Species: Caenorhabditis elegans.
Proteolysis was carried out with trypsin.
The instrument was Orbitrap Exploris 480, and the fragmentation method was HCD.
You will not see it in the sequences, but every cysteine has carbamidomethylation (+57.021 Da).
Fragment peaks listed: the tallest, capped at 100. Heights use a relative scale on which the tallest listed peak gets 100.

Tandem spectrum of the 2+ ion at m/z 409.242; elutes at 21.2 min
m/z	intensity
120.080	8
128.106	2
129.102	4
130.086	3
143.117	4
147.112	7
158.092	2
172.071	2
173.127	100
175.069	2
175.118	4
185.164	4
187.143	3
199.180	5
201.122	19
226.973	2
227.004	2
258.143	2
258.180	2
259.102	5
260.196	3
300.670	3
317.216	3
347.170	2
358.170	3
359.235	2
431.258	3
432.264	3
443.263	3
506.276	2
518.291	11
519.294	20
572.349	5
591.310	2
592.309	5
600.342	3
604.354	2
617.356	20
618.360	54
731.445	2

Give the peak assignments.
* 147.11 = y1 +K
* 260.20 = y2 +L
* 317.22 = y3 +G
* 431.26 = y4 +N
* 518.29 = y5 +S
* 617.36 = y6 +V
* 201.12 = b2 +SL
* 129.10 = y1-H2O
* 130.09 = y1-NH3
* 300.67 = y6-NH3^2
* 173.13 = a2
* 172.07 = internal NG
* 259.10 = internal SNG
* 358.17 = internal VSNG

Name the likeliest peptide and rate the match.
SLVSNGLK
Conf.: confident, 99%

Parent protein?
Alanine--tRNA ligase, cytoplasmic (aars-2, O01541), residues 912 to 919.